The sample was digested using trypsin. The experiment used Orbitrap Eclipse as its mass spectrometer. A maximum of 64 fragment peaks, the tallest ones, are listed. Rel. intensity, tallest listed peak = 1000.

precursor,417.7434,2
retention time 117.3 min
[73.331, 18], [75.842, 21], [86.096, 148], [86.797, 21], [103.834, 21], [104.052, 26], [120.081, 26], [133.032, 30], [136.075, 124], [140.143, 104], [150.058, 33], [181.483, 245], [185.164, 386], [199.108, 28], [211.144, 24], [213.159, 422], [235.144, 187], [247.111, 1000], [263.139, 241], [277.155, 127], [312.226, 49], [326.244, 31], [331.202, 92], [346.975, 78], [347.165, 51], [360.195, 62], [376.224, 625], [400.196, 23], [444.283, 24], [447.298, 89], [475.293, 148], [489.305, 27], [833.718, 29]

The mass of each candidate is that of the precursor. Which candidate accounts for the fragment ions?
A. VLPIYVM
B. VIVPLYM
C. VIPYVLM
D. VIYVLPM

The answer is D.

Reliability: high
What each peak is: 247.111 y2, 376.224 b3, 213.159 b2, 185.164 a2, 263.139 internal YV, 235.144 internal YV-CO, 475.293 b4, 86.096 L/I immonium, 277.155 internal IY, 136.075 Y immonium, 447.298 a4, 360.195 y3, 150.058 y1, 489.305 internal IYVL, 104.052 M immonium, 211.144 internal LP